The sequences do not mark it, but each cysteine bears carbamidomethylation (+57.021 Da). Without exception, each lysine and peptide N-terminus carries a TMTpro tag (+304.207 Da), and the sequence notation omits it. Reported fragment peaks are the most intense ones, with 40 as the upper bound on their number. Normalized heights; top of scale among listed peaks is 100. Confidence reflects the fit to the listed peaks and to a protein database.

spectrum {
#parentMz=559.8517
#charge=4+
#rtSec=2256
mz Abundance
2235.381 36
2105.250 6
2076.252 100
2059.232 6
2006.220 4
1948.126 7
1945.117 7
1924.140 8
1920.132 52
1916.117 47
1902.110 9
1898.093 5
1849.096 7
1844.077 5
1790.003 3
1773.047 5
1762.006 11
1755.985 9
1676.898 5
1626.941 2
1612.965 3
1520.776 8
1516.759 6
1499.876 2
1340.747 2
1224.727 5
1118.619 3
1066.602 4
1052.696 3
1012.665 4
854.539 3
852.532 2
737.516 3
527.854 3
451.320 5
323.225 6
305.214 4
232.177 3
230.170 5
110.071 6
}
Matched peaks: y1+ at 451.320, y3+ at 1012.665, y7+ at 1499.876, b1+ at 737.516, b5+ at 1224.727, tag ion at 305.214
Interpretation: KIMQDKEK
ID confidence: probable, 90%
Modifications: only the fixed ones
Formula: C75[13C]28H178N16[15N]8O26S
Precursor mass error: +0.4 ppm
Backbone bonds with an ion: 3 of 7
Source protein: Similar to human chromosome 1 open reading frame 198 (C19h1orf198, D3ZY47)
Protein's organism: Rattus norvegicus
Measured neutral mass: 2235.378 Da
Stretches of unproven order: I2-D5, K6-E7

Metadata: Sample source (organism): Rattus norvegicus. Recorded for this sample: material: hippocampus; time: aged (70 weeks old at start); tmt mix: ethanol gavage and water gavage rats; fraction: 5. Proteolytic enzyme: trypsin. The data come from Q Exactive HF.